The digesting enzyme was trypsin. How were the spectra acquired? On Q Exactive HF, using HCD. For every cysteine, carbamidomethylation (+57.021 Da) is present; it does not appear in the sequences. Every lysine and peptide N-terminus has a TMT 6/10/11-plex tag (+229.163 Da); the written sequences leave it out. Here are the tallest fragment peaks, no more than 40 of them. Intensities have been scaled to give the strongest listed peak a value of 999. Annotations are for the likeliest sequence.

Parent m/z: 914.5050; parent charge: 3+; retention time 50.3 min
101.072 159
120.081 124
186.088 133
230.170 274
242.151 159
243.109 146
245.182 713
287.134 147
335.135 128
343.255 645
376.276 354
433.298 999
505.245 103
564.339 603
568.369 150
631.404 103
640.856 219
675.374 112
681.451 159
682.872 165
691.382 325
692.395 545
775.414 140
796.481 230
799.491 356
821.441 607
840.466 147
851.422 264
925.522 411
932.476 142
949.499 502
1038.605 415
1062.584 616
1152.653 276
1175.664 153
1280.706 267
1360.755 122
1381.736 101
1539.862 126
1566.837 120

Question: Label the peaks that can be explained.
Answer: {"376.276": "y1 +K", "433.298": "y2 +G", "564.339": "y3 +M", "692.395": "y4 +Q", "821.441": "y5 +E", "949.499": "y6 +Q", "1062.584": "y7 +L", "1175.664": "y8 +I", "1360.755": "y10 +GQ", "343.255": "b1 +I", "568.369": "b3 +PQ", "681.451": "b4 +L", "796.481": "b5 +D", "925.522": "b6 +E", "1038.605": "b7 +L", "1152.653": "b8 +N", "1280.706": "b9 +Q", "1566.837": "b12 +TGQ", "675.374": "y4-NH3", "932.476": "y6-NH3", "186.088": "GQ internal", "242.151": "QL internal", "243.109": "NQ internal", "287.134": "QTG internal", "101.072": "imm. Q", "230.170": "intact tag"}

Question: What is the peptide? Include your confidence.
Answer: IPQLDELNQTGQILQEQMGK
Est. probability: 99%
Alternative assignments: -